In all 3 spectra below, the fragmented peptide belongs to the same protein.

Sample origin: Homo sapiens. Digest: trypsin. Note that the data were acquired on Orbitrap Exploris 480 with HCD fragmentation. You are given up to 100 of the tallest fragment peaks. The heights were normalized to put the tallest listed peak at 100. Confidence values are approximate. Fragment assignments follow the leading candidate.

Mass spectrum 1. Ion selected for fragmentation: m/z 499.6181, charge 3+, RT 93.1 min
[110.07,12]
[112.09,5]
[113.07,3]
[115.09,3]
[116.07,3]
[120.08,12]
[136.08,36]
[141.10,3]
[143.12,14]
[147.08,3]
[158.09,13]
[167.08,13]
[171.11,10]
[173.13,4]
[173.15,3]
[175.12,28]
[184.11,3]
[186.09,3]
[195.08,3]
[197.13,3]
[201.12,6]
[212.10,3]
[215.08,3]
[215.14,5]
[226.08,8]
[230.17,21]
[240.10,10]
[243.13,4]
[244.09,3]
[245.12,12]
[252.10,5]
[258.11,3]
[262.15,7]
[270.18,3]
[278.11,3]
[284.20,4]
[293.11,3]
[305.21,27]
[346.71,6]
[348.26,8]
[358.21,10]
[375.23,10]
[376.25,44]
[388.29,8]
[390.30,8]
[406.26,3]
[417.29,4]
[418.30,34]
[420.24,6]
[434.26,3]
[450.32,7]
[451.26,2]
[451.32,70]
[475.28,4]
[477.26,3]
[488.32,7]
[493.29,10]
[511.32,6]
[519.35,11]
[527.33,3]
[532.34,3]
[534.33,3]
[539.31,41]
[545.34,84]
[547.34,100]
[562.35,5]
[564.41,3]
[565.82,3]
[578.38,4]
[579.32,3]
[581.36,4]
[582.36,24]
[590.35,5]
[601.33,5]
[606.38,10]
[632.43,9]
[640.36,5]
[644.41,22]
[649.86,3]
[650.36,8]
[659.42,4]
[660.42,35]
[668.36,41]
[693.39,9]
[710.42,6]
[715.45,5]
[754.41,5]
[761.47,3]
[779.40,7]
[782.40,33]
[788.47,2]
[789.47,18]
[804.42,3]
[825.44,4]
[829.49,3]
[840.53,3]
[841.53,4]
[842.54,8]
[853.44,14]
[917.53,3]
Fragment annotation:
R-NH3 immonium: 112.09
Y immonium: 136.08
y1-NH3: 158.09
y1: 175.12
y2-NH3: 245.12
y2: 262.15
VGI internal: 270.18
GIL internal: 284.20
whole tag: 305.21
a1: 348.26
y3-NH3: 358.21
y3: 375.23
b1: 376.25
y4: 488.32
a2: 511.32
y5-H2O: 527.33
b2: 539.31
y5: 545.34
a3: 640.36
y6: 644.41
b3: 668.36
y7: 715.45
a4: 754.41
b4: 782.40
a5: 825.44
y8: 829.49
b5: 853.44
Top hit: (tmtpro)-AYENAVGILSR
Posterior probability: 99%
Probable co-eluting peptide: (tmtpro)-LEIEQMK(tmtpro) [z=3] - y1 451.32, b2 547.34, y2 582.36, b3 660.42, y3 710.42, b4 789.47, b5 917.53

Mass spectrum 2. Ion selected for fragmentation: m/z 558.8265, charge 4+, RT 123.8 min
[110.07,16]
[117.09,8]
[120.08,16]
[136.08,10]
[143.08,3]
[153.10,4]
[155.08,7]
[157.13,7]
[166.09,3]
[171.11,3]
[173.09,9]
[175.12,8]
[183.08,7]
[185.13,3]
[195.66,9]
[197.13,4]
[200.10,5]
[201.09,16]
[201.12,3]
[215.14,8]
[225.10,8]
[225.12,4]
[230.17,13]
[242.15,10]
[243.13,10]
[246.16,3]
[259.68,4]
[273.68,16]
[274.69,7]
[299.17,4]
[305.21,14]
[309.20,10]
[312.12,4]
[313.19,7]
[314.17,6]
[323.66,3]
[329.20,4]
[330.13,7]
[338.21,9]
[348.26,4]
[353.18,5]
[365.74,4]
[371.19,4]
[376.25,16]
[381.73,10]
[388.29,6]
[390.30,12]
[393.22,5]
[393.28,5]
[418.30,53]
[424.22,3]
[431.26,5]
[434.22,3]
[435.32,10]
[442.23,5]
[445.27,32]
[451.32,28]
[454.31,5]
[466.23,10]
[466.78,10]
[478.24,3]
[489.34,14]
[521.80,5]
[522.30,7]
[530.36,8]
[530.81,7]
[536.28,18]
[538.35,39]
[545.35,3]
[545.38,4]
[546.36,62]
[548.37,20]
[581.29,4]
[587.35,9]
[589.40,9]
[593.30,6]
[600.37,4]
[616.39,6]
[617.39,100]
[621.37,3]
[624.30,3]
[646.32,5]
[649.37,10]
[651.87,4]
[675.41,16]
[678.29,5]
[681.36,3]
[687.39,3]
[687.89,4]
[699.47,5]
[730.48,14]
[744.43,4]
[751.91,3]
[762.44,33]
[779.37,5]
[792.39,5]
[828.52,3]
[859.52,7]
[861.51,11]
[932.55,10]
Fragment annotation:
H immonium: 110.07
AL-CO internal: 157.13
AV internal: 171.11
EA-CO internal: 173.09
EA-H2O internal: 183.08
AL internal: 185.13
QA internal: 200.10
EA internal: 201.09
LE-CO internal: 215.14
SH internal: 225.10
LE-H2O internal: 225.12
LQ internal: 242.15
LE internal: 243.13
QAV internal: 299.17
whole tag: 305.21
EAE-H2O internal: 312.12
QAL internal: 313.19
ALE internal: 314.17
y3-H2O^2: 329.20
EAE internal: 330.13
y3^2: 338.21
ELQ-H2O internal: 353.18
ELQ internal: 371.19
y4^2: 381.73
a1: 390.30
b1: 418.30
y5^2: 431.26
QALE internal: 442.23
y1: 451.32
y6^2: 466.78
y7-H2O^2: 521.80
y7-NH3^2: 522.30
y7^2: 530.81
y2: 538.35
b2: 546.36
y8^2: 587.35
a3: 589.40
b3-NH3: 600.37
b3: 617.39
y9^2: 651.87
y3: 675.41
y10^2: 687.39
y10^2 13C: 687.89
b4: 730.48
y4-H2O: 744.43
y11^2: 751.91
y4: 762.44
b5: 859.52
y5: 861.51
y6: 932.55
Top hit: (tmtpro)-IQALEAELQAVSHSK(tmtpro)
Posterior probability: 99%

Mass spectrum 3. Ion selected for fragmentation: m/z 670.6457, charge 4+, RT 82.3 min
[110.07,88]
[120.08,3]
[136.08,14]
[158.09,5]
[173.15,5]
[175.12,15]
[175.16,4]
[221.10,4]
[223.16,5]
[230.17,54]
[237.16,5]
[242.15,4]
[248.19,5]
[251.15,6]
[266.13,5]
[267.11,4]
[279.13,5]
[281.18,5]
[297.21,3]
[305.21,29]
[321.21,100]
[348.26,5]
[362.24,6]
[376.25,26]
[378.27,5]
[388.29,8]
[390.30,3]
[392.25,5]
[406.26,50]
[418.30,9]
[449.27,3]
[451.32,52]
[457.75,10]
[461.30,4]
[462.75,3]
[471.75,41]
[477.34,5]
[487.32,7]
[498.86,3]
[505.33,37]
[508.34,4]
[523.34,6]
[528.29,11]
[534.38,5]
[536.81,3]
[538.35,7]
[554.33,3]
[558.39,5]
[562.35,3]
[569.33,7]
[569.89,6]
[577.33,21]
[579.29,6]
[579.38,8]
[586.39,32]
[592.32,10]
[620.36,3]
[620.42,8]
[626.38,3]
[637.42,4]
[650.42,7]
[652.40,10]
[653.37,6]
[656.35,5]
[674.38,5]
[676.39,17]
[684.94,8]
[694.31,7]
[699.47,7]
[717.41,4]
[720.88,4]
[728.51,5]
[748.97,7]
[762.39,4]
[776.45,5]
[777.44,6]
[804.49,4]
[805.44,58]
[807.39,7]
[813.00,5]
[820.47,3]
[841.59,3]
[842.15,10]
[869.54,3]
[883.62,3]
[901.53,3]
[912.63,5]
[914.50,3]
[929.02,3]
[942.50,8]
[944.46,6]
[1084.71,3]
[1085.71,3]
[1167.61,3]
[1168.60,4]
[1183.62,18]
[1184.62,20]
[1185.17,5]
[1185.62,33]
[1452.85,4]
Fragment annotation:
H immonium: 110.07
whole tag: 305.21
b1: 392.25
b2: 449.27
y1: 451.32
b6-H2O^2: 462.75
b6^2: 471.75
y3^2: 498.86
b7^2: 528.29
y4^2: 534.38
y5^2: 569.89
b3: 577.33
b8^2: 592.32
y6^2: 620.42
b9^2: 656.35
b4: 676.39
y7^2: 684.94
b10^2: 720.88
y8^2: 748.97
b11-H2O^2: 762.39
a5: 777.44
y9-NH3^2: 804.49
b5: 805.44
y9^2: 813.00
y10^2: 869.54
y2: 883.62
a6: 914.50
b6: 942.50
Top hit: (tmtpro)-SGQVEHLQQETAALK(tmtpro)K(tmtpro)
Posterior probability: 99%

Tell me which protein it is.
Golgin subfamily A member 3 (GOLGA3, Q08378).

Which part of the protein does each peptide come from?
SGQVEHLQQETAALKK (821-836), AYENAVGILSR (998-1008), IQALEAELQAVSHSK (1044-1058).

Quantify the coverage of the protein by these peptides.
42 of 1498 residues (3%).